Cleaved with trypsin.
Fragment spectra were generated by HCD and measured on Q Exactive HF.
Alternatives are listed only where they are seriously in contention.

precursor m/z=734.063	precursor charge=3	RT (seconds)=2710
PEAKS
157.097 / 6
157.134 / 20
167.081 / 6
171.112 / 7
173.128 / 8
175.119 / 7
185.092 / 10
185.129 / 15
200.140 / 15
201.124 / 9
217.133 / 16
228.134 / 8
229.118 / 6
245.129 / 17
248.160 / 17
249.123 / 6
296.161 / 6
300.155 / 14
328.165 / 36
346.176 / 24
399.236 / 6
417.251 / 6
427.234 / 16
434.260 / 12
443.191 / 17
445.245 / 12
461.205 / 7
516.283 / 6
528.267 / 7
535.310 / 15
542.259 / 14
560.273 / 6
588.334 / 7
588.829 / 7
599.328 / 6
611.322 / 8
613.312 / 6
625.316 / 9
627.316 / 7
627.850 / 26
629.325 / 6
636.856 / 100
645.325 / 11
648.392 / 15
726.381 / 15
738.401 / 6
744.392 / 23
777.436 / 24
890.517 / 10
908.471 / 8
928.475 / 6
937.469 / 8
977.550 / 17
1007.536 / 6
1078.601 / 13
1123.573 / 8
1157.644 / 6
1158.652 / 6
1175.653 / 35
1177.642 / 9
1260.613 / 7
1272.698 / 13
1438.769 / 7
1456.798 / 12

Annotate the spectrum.
  636.86 y12(2+)
  328.17 internal PFT-H2O
  1175.65 y11
  627.85 y12-H2O(2+)
  346.18 internal PFT
  777.44 y7
  744.39 b7
  157.13 a2
  248.16 y2
  245.13 internal PF
  977.55 y9
  217.13 internal PF-CO
  648.39 y6
  535.31 y5
  726.38 b7-H2O
  185.13 b2
  300.16 b3
  1272.70 y12
  1078.60 y10
  445.25 internal PFTV
  1456.80 y14
  434.26 y4
  645.33 b6
  890.52 y8
  185.09 internal PS
  625.32 internal PPTSLE
  201.12 internal TV
  173.13 internal TV-CO
  1438.77 y14-H2O
  588.33 y11(2+)
  627.32 b6-H2O
  461.21 internal DPFT
  528.27 internal PTSLE
  167.08 internal PS-H2O
  1158.65 y11-H2O 13C
  157.10 internal PS-CO
  928.48 b9
  296.16 internal PPT
  1157.64 y11-H2O
  249.12 internal FT
  229.12 internal LD
  629.33 internal PFTVPS

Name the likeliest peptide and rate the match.
1) ALDPFTVPSPPTSLEITSVTK 0.99

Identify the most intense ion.
The peak at m/z 636.856 is assigned to y12(2+), which represents the last 12 residues (PPTSLEITSVTK), charge 2+.